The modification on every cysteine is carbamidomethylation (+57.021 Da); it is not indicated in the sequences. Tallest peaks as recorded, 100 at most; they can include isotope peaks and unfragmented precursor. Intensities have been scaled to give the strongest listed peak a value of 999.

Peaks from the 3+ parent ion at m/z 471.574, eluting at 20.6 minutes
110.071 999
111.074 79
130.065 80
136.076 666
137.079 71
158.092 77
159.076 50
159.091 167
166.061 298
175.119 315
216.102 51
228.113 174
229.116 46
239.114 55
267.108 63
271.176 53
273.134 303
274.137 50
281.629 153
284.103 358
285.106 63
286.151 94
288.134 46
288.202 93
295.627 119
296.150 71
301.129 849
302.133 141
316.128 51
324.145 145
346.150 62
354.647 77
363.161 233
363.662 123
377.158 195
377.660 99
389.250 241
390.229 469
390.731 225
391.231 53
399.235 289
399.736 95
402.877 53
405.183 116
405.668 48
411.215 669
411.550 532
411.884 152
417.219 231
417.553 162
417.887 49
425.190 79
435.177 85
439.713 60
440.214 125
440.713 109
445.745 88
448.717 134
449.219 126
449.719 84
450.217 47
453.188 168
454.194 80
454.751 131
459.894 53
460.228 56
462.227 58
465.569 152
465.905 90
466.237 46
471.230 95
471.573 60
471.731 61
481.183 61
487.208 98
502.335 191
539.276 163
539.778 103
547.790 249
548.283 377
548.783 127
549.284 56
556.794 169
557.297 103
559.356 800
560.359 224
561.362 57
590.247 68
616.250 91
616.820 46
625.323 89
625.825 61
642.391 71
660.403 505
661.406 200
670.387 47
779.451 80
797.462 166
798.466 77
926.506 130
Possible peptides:
#1 YHWEHTGLTLR (confident)
PTMs: none | Molecular formula: C65H93N19O17 | Calculated monoisotopic mass: 1411.6997 Da | Observed mass: 1411.700 Da | Stretches of unproven order: none
What each peak is:
  110.071 imm H
  301.129 b2
  559.356 y5
  136.076 imm Y
  660.403 y6
  390.229 y7-H2O²⁺
  548.283 y9-NH3²⁺
  175.119 y1
  273.134 a2
  399.235 y7²⁺
  547.790 y9-H2O²⁺
  389.250 y3
  417.219 y10³⁺
  390.731 y7-H2O²⁺ M+1
  560.359 y5 M+1
  661.406 y6 M+1
  377.158 b5²⁺
  502.335 y4
  556.794 y9²⁺
  453.188 int HWE
  159.091 imm W
  797.462 y7
  417.553 y10³⁺ M+1
  465.569 p-H2O³⁺
  324.145 int HW
  302.133 b2 M+1
  454.751 y8-H2O²⁺
  926.506 y8
  548.783 y9-NH3²⁺ M+1
  557.297 y9²⁺ M+1
  377.660 b5²⁺ M+1
  487.208 b3
  399.736 y7²⁺ M+1
  288.202 y2
  616.250 b4
  465.905 p-H2O³⁺ M+1
  625.323 y10²⁺
  435.177 int HWE-H2O
  779.451 y7-H2O
  454.194 int HWE M+1
  111.074 imm H M+1
  798.466 y7 M+1
  158.092 y1-NH3
  296.150 int HW-CO
  137.079 imm Y M+1
  642.391 y6-H2O
  590.247 int HWEH
  267.108 int EH
  625.825 y10²⁺ M+1
  471.573 p³⁺
  561.362 y5 M+2
  549.284 y9-NH3²⁺ M+2
  239.114 int HT
  271.176 y2-NH3
  391.231 y7-H2O²⁺ M+2
  316.128 int WE
  274.137 a2 M+1
  159.076 int TG
  417.887 y10³⁺ M+2
  288.134 int WE-CO
  466.237 p-H2O³⁺ M+2

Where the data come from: The sample: material: biological traces on historical clothing; extract: SDS-PAGE single band, trypsin digest. The protease used was trypsin. The instrument was Orbitrap Astral.